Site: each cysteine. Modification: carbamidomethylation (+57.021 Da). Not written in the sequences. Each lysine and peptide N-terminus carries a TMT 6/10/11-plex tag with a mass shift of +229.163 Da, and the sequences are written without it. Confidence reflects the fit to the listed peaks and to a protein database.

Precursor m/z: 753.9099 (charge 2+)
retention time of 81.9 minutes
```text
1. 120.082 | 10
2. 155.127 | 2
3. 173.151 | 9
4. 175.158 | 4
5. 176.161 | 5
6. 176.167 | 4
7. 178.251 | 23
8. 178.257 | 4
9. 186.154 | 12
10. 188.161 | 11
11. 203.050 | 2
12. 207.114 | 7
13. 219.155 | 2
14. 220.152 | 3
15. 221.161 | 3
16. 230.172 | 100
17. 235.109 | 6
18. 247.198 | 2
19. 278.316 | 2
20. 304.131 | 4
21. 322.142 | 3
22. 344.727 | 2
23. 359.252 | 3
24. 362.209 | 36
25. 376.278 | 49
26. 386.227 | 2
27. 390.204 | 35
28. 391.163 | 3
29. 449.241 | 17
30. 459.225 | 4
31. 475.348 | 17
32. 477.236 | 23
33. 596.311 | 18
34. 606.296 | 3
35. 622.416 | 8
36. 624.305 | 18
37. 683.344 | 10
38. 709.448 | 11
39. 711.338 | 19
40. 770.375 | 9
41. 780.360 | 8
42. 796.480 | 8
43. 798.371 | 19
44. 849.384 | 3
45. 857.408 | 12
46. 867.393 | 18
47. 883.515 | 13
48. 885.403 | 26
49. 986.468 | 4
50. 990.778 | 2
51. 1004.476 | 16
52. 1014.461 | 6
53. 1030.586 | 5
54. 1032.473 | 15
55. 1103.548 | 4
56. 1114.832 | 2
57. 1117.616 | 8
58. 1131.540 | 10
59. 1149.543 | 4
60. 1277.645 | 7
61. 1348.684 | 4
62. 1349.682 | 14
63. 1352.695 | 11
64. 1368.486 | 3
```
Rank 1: CSFSSSFVK
Probability: 99%
Chemical formula: C62[13C]8H109N13[15N]2O19S | Theoretical neutral mass: 1505.7954 Da | Precursor error: +6.5 ppm | Bonds covered: 8 of 8 | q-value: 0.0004 | From protein: Radical SAM domain protein (Dhaf_3141, B8G0A3) | Organism: Desulfitobacterium hafniense | Neutral mass: 1505.805 Da
Matched peaks: {"120.082": "immonium F", "207.114": "internal SF-CO", "230.172": "cleaved tag", "235.109": "internal SF", "304.131": "internal SFS-H2O", "322.142": "internal SFS", "359.252": "y1-NH3", "362.209": "a1", "376.278": "y1", "390.204": "b1", "449.241": "a2", "459.225": "b2-H2O", "475.348": "y2", "477.236": "b2", "596.311": "a3", "606.296": "b3-H2O", "622.416": "y3", "624.305": "b3", "683.344": "a4", "709.448": "y4", "711.338": "b4", "770.375": "a5", "780.360": "b5-H2O", "796.480": "y5", "798.371": "b5", "857.408": "a6", "867.393": "b6-H2O", "883.515": "y6", "885.403": "b6", "1004.476": "a7", "1014.461": "b7-H2O", "1030.586": "y7", "1032.473": "b7", "1103.548": "a8", "1117.616": "y8", "1131.540": "b8"}

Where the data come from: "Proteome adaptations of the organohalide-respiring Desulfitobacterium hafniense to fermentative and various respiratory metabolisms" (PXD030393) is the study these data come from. The sample originates from Desulfitobacterium hafniense DCB-2. Conditions of this sample: strain: DCB-2; material: cells; extract: OFF-Gel peptide fraction; fraction: 12. The peptides result from digestion with trypsin. Recorded with HCD fragmentation (instrument: Orbitrap Fusion Lumos).